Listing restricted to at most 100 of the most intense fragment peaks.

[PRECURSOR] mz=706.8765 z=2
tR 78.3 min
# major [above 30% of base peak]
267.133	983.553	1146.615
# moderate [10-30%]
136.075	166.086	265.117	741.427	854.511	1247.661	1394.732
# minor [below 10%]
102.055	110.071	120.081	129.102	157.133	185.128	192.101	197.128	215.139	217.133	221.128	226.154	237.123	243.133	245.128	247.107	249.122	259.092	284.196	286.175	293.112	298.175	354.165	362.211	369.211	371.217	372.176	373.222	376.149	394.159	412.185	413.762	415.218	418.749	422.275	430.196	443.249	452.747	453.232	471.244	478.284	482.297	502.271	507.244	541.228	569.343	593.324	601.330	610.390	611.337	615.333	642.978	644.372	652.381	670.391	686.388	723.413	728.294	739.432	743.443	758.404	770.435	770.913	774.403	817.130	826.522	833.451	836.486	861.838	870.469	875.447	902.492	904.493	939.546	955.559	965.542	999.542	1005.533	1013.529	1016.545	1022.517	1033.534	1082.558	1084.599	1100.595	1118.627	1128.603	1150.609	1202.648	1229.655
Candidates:
1. FPKPVTALEYTF (0.99)
PTMs: none
Molecular formula: C70H101N13O18
Error: -0.2 ppm
Matched intensity: 81%
From protein: Sodium/potassium-transporting ATPase subunit beta-3 (ATP1B3, P54709)
Residues the ladder does not order: F1-P2, P4-V5
Fragment ions: b9 983.553 | b10 1146.615 | y2 267.133 | b8 854.511 | imm(Y) 136.075 | b11 1247.661 | b7 741.427 | int YT 265.117 | y1 166.086 | imm(F) 120.081 | a10 1118.627 | int PK 226.154 | int YT-CO 237.123 | b11-H2O 1229.655 | y10-H2O 1150.609 | b9-H2O 965.542 | b5 569.343 | int PVTALE 611.337 | b6 670.391 | y9-H2O 1022.517 | b3 373.222 | y3-H2O 412.185 | int LE 243.133 | y2-H2O 249.122 | b7²⁺ 371.217 | int PVTA 369.211 | b2 245.128 | imm(E) 102.055 | y3 430.196 | a9 955.559 | b11-H2O²⁺ 615.333 | b10-H2O 1128.603 | a2 217.133 | int EYT-H2O 376.149 | int PVTAL 482.297 | int AL 185.128 | int YT-H2O 247.107 | int EY 293.112 | y4-H2O 541.228 | int PKPV 422.275 | b7-H2O 723.413 | b6-H2O 652.381 | int AL-CO 157.133 | int LEYT 507.244 | b8-H2O²⁺ 418.749 | int LE-CO 215.139 | int EYT 394.159 | int PVT 298.175 | b7-H2O²⁺ 362.211 | int PV 197.128 | int TALE 415.218 | int TAL 286.175

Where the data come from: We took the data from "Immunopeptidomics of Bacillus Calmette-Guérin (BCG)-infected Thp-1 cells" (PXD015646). The study looks for mycobacterial peptides presented by HLA molecules on THP-1 macrophages infected with BCG, to find new tuberculosis vaccine antigens. HLA class I (W6/32) peptides were eluted from infected cells under several conditions (live or heat-killed BCG, with or without IFN-gamma plus anti-IL10, harvested at 1 or 7 days). Each sample was split into two HPLC fraction pools. The sample: organism: Homo sapiens infected with Mycobacterium bovis BCG; strain: THP-1; material: macrophage-like cells (PMA-differentiated); treatment: infection with BCG-GFP; extract: HLA class I-bound peptides (W6/32 immunoprecipitation); fraction: pooled even HPLC fractions. Take into account that no protease digestion was applied to these peptides. The peptides were measured on Orbitrap Fusion Lumos.